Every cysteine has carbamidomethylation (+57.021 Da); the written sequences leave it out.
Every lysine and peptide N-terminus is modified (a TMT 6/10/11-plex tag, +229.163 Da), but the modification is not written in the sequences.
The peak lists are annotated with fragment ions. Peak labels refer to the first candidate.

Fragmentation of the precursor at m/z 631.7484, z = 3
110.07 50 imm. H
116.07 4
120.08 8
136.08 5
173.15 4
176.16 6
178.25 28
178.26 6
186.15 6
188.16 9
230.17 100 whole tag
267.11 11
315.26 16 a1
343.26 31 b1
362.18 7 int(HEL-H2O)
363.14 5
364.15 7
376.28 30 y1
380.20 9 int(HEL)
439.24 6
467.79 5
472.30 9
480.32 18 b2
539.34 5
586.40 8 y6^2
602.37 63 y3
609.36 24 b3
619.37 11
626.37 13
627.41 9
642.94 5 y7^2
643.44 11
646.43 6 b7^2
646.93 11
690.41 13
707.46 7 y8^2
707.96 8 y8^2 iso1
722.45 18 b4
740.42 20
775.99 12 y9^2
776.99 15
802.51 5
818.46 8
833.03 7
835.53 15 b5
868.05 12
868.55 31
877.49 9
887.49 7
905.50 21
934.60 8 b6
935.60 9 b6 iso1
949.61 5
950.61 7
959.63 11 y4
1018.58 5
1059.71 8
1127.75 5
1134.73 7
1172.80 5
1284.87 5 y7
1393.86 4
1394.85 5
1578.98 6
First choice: LHELLVKPEK (99%)
PTMs: only the fixed ones | Chemical formula: C80[13C]12H156N17[15N]3O21 | Explained intensity: 55% | Backbone bonds with an ion: 8 of 9 | Source protein: Polyprenyl synthetase (Dhaf_3361, B8G2M9) | Observed mass: 1892.223 Da | Residues whose order the peaks leave open: P8-E9

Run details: The sample derives from Desulfitobacterium hafniense DCB-2. Conditions of this sample: strain: DCB-2; material: cells; extract: OFF-Gel peptide fraction; fraction: 09. The sample was digested using trypsin. Instrument used: Orbitrap Fusion Lumos. Fragmentation used: HCD.